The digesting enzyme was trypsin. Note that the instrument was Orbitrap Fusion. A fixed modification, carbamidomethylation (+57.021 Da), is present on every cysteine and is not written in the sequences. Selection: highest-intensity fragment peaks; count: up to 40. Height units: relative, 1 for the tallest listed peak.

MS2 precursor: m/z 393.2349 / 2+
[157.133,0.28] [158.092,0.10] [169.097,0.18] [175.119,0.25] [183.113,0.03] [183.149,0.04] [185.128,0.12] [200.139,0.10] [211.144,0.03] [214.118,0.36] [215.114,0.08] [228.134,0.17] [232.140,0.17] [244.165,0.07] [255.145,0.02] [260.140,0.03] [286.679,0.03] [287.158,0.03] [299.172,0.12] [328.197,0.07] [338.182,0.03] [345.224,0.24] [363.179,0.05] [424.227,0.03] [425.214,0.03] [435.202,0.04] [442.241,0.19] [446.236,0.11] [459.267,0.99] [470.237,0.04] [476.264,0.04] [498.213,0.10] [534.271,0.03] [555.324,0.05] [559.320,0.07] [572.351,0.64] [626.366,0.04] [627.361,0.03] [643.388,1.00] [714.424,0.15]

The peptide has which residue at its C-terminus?
R (arginine).

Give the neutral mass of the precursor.
By the relation M = (m/z − 1.00728) × 2, M is 784.455 Da.

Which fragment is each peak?
int AL-CO 157.133, y1-NH3 158.092, y1 175.119, int AL 185.128, int LN-CO 200.139, b3 214.118, y2-NH3 215.114, int LN 228.134, y2 232.140, y5 2+ 286.679, int ALN 299.172, y3-NH3 328.197, y3 345.224, y4-NH3 442.241, y4 459.267, y5-NH3 555.324, y5 572.351, y6-NH3 626.366, y6 643.388, y7 714.424

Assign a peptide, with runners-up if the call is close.
AAALNLGR
Match probability: 0.99

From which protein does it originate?
Oxidoreductase, short-chain dehydrogenase/reductase family (SPO3051, Q5LP01, Ruegeria pomeroyi), residues 139 to 146.